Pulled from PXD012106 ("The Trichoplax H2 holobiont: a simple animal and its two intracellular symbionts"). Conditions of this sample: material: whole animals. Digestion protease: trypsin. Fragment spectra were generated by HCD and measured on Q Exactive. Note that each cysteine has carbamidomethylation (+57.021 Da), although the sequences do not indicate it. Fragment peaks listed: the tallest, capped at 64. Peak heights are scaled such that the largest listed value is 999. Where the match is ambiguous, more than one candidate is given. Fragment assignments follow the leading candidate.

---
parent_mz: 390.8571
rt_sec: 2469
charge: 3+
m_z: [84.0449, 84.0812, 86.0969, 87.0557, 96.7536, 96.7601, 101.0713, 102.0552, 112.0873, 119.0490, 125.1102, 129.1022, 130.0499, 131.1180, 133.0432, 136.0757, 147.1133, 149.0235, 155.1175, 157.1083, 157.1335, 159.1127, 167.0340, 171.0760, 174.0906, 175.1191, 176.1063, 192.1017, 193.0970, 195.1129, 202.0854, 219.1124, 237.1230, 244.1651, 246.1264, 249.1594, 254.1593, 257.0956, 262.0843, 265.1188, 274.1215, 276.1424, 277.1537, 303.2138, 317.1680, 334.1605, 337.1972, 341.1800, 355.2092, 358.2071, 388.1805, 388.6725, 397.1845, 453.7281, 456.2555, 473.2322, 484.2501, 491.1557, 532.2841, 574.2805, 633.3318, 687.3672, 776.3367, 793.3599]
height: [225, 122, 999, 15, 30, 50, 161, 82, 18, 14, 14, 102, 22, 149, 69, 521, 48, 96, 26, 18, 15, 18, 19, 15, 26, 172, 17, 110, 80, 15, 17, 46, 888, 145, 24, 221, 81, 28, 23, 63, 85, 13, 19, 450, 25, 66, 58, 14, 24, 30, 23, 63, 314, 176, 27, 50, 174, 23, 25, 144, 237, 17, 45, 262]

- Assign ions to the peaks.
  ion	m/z
y1	175.1191
y2	303.2138
y4	532.2841
y5	633.3318
y5²⁺	317.1680
y6	793.3599
y6²⁺	397.1845
y7²⁺	453.7281
b2	265.1188
y1-H2O	157.1083
y6-NH3	776.3367
y6-H2O²⁺	388.1805
y6-NH3²⁺	388.6725
a2	237.1230
internal-IC-CO	246.1264
internal-YI-CO	249.1594
internal-CT	262.0843
internal-IC	274.1215
internal-YI	277.1537
internal-CTND	491.1557
immonium K-NH3	84.0812
immonium L/I	86.0969
immonium N	87.0557
immonium R-NH3	112.0873
immonium C(cam)	133.0432
immonium Y	136.0757

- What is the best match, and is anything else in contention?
  1. TYICTNDKR | 0.99
Apparently also in the isolation window: RPTEITDNPK, 3+, precursor 390.88. Ions: y1 147.1133, y2 244.1651, b2 254.1593, b3 355.2092, y3 358.2071, y4 473.2322, b4 484.2501, y5 574.2805, y6 687.3672